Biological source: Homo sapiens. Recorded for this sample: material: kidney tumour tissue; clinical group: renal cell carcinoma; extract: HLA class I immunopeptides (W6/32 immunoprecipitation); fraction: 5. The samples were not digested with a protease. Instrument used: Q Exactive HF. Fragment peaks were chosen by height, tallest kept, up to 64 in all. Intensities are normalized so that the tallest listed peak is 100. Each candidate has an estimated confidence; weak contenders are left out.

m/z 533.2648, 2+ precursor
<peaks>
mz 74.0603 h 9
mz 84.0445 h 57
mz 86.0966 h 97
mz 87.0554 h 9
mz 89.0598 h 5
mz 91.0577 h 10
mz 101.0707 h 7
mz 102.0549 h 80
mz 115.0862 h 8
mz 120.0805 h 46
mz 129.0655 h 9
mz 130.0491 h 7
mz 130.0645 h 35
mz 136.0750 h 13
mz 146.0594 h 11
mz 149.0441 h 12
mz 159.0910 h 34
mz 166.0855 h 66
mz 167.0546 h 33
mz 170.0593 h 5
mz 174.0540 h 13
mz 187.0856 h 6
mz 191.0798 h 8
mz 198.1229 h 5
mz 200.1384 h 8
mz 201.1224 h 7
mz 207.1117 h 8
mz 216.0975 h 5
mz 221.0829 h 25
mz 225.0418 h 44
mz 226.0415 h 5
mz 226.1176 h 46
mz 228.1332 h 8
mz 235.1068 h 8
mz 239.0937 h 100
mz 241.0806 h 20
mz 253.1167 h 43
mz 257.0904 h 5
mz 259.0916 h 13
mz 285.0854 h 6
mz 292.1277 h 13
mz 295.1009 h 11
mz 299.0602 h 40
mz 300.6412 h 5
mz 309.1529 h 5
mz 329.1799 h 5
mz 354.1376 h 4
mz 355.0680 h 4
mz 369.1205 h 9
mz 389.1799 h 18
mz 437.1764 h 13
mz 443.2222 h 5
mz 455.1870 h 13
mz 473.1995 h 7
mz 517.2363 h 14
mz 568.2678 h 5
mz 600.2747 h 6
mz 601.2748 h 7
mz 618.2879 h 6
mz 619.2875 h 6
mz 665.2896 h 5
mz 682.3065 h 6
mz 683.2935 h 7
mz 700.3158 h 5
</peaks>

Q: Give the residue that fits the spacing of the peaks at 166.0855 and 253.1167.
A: Gap of 87.0312 observed, consistent with residue mass 87.0320 for serine (S).

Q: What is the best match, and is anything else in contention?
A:
  EQNTLNISF (99%)

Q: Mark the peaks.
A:
immonium T 74.0603
immonium E-H2O 84.0445
immonium L/I 86.0966
immonium N 87.0554
immonium Q 101.0707
a1 102.0549
immonium F 120.0805
y1 166.0855
y2-H2O 235.1068
b2-NH3 241.0806
y2 253.1167
NTL internal 329.1799
b3-H2O 354.1376
NTLN internal 443.2222
b4-H2O 455.1870
b4 473.1995
b5-H2O 568.2678
b6-H2O 682.3065
b6-NH3 683.2935
b6 700.3158

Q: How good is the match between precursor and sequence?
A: Error in ppm: +1.1 (calculated m/z 533.2642).

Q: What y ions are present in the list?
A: y1 and y2.